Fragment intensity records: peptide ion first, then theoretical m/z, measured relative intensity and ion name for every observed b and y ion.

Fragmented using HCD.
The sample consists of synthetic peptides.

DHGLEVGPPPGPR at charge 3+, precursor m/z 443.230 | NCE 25
x:175.12, i:1, label:y1
x:213.63, i:2, label:y4++
x:253.09, i:7, label:b2
x:262.15, i:15, label:y5++
x:272.17, i:1, label:y2
x:276.62, i:1, label:b5++
x:310.11, i:6, label:b3
x:310.68, i:43, label:y6++
x:326.16, i:1, label:b6++
x:329.19, i:2, label:y3
x:339.19, i:3, label:y7++
x:354.67, i:5, label:b7++
x:388.72, i:1, label:y8++
x:403.20, i:6, label:b8++
x:423.20, i:8, label:b4
x:426.25, i:55, label:y4
x:451.72, i:1, label:b9++
x:523.30, i:100, label:y5
x:552.24, i:30, label:b5
x:620.35, i:19, label:y6
x:651.31, i:9, label:b6
x:677.37, i:10, label:y7
x:708.33, i:66, label:b7
x:776.44, i:1, label:y8
x:805.38, i:1, label:b8

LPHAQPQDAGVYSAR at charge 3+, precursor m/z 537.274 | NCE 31
x:175.12, i:20, label:y1
x:211.14, i:4, label:b2
x:246.16, i:7, label:y2
x:248.63, i:10, label:y4++
x:274.15, i:3, label:b5++
x:298.16, i:2, label:y5++
x:322.68, i:5, label:b6++
x:333.19, i:26, label:y3
x:348.20, i:4, label:b3
x:386.71, i:11, label:b7++
x:419.24, i:4, label:b4
x:444.22, i:22, label:b8++
x:479.74, i:11, label:b9++
x:496.25, i:100, label:y4
x:508.25, i:11, label:b10++
x:532.26, i:13, label:y10++
x:547.30, i:42, label:b5
x:595.32, i:19, label:y5
x:652.34, i:83, label:y6
x:723.38, i:25, label:y7
x:748.87, i:4, label:y14++
x:772.41, i:6, label:b7
x:838.41, i:38, label:y8
x:887.44, i:14, label:b8
x:1015.50, i:21, label:b10
x:1114.56, i:4, label:b11

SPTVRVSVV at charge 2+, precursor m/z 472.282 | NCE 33
x:118.09, i:33, label:y1
x:185.09, i:28, label:b2
x:217.15, i:10, label:y2
x:271.16, i:3, label:b5++
x:286.14, i:4, label:b3
x:304.19, i:1, label:y3
x:320.69, i:20, label:b6++
x:364.21, i:11, label:b7++
x:385.21, i:1, label:b4
x:403.26, i:1, label:y4
x:413.74, i:2, label:b8++
x:428.77, i:26, label:y8++
x:541.31, i:10, label:b5
x:559.36, i:17, label:y5
x:640.38, i:18, label:b6
x:658.42, i:35, label:y6
x:727.41, i:33, label:b7
x:759.47, i:100, label:y7
x:826.48, i:19, label:b8
x:856.53, i:9, label:y8

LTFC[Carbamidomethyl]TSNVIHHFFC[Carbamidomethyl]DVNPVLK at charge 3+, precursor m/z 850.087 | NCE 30
x:147.11, i:50, label:y1
x:215.14, i:58, label:b2
x:260.20, i:45, label:y2
x:456.32, i:62, label:y4
x:570.36, i:10, label:y5
x:669.43, i:14, label:y6
x:688.34, i:12, label:y11++
x:813.42, i:13, label:y13++
x:963.49, i:46, label:y16++
x:1014.01, i:90, label:y17++
x:1046.97, i:14, label:b17++
x:1091.56, i:14, label:y9
x:1094.03, i:100, label:y18++
x:1095.50, i:11, label:b18++
x:1167.56, i:55, label:y19++
x:1238.62, i:41, label:y10
x:1375.68, i:35, label:y11

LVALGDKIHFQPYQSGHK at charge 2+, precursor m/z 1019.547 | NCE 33
x:147.11, i:10, label:y1
x:213.16, i:41, label:b2
x:284.17, i:12, label:y2
x:284.20, i:54, label:b3
x:341.19, i:13, label:y3
x:397.28, i:5, label:b4
x:428.23, i:26, label:y4
x:556.28, i:13, label:y5
x:569.33, i:9, label:b6
x:614.80, i:8, label:y10++
x:660.38, i:4, label:b12++
x:697.42, i:15, label:b7
x:719.35, i:12, label:y6
x:735.39, i:14, label:y12++
x:792.90, i:4, label:y13++
x:810.51, i:33, label:b8
x:816.40, i:100, label:y7
x:821.41, i:13, label:y14++
x:877.95, i:9, label:y15++
x:877.96, i:9, label:b16++
x:913.47, i:19, label:y16++
x:944.46, i:15, label:y8
x:946.49, i:11, label:b17++
x:947.57, i:16, label:b9
x:963.01, i:8, label:y17++
x:1091.53, i:39, label:y9
x:1094.64, i:11, label:b10
x:1222.69, i:28, label:b11
x:1228.59, i:64, label:y10
x:1341.67, i:21, label:y11
x:1469.76, i:8, label:y12
x:1482.81, i:4, label:b13
x:1584.79, i:7, label:y13
x:1610.87, i:6, label:b14
x:1641.81, i:17, label:y14
x:1697.90, i:4, label:b15
x:1754.90, i:11, label:y15
x:1754.92, i:11, label:b16
x:1825.93, i:6, label:y16

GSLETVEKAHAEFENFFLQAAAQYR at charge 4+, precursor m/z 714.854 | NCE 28
x:175.12, i:24, label:y1
x:338.18, i:15, label:y2
x:340.18, i:6, label:y6++
x:387.19, i:10, label:b4
x:404.21, i:10, label:y7++
x:460.75, i:11, label:y8++
x:466.24, i:14, label:y3
x:467.23, i:6, label:b13+++
x:537.28, i:52, label:y4
x:548.26, i:7, label:b15+++
x:608.32, i:77, label:y5
x:646.31, i:8, label:b17+++
x:679.35, i:100, label:y6
x:700.35, i:9, label:b13++
x:764.87, i:9, label:b14++
x:790.39, i:25, label:y20+++
x:807.41, i:65, label:y7
x:821.89, i:60, label:b15++
x:844.44, i:14, label:b8
x:895.42, i:88, label:b16++
x:920.49, i:26, label:y8
x:968.96, i:55, label:b17++
x:1025.50, i:19, label:b18++

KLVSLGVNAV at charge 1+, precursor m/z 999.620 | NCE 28
x:242.19, i:5, label:b2
x:303.17, i:10, label:y3
x:341.25, i:12, label:b3
x:428.29, i:20, label:b4
x:541.37, i:56, label:b5
x:572.34, i:13, label:y6
x:598.39, i:29, label:b6
x:659.37, i:17, label:y7
x:697.46, i:100, label:b7
x:758.44, i:9, label:y8
x:811.50, i:42, label:b8
x:882.54, i:70, label:b9

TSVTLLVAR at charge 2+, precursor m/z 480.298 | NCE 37
x:175.12, i:23, label:y1
x:189.09, i:24, label:b2
x:246.16, i:7, label:y2
x:288.16, i:5, label:b3
x:336.72, i:1, label:y6++
x:345.22, i:17, label:y3
x:389.20, i:3, label:b4
x:458.31, i:41, label:y4
x:502.29, i:1, label:b5
x:571.39, i:43, label:y5
x:672.44, i:100, label:y6
x:771.51, i:39, label:y7
x:858.54, i:11, label:y8

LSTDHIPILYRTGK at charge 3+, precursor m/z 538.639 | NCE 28
x:147.11, i:9, label:y1
x:201.12, i:28, label:b2
x:305.18, i:3, label:y3
x:312.68, i:3, label:y5++
x:334.17, i:6, label:b6++
x:369.22, i:13, label:y6++
x:382.70, i:13, label:b7++
x:439.24, i:8, label:b8++
x:461.28, i:7, label:y4
x:474.29, i:55, label:y8++
x:530.83, i:8, label:y9++
x:554.26, i:49, label:b5
x:599.36, i:18, label:y10++
x:624.35, i:56, label:y5
x:655.37, i:3, label:b11++
x:656.87, i:11, label:y11++
x:667.34, i:37, label:b6
x:707.40, i:52, label:y12++
x:734.40, i:8, label:b13++
x:737.43, i:58, label:y6
x:750.91, i:100, label:y13++
x:764.39, i:12, label:b7
x:850.51, i:11, label:y7
x:877.48, i:22, label:b8
x:947.57, i:94, label:y8
x:1060.65, i:2, label:y9

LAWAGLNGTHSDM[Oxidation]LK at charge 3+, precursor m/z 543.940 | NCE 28
x:147.11, i:7, label:y1
x:185.13, i:26, label:b2
x:260.20, i:2, label:y2
x:371.21, i:17, label:b3
x:373.68, i:2, label:y6++
x:407.23, i:4, label:y3
x:424.20, i:2, label:y7++
x:442.24, i:7, label:b4
x:452.71, i:4, label:y8++
x:499.27, i:2, label:b5
x:509.73, i:16, label:y9++
x:522.26, i:2, label:y4
x:566.28, i:10, label:y10++
x:594.79, i:88, label:y11++
x:609.29, i:8, label:y5
x:630.31, i:100, label:y12++
x:723.35, i:77, label:y13++
x:746.35, i:10, label:y6
x:758.86, i:30, label:y14++
x:847.40, i:4, label:y7
x:904.42, i:11, label:y8
x:1018.46, i:9, label:y9
x:1188.57, i:5, label:y11
x:1259.60, i:2, label:y12

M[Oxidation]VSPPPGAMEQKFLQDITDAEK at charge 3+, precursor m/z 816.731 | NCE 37
x:147.11, i:39, label:y1
x:247.11, i:100, label:b2
x:276.16, i:12, label:y2
x:334.14, i:46, label:b3
x:347.19, i:37, label:y3
x:462.22, i:21, label:y4
x:563.27, i:35, label:y5
x:676.35, i:12, label:y6
x:791.38, i:14, label:y7
x:960.97, i:20, label:y17++
x:1009.50, i:20, label:y18++
x:1032.52, i:24, label:y9
x:1179.59, i:20, label:y10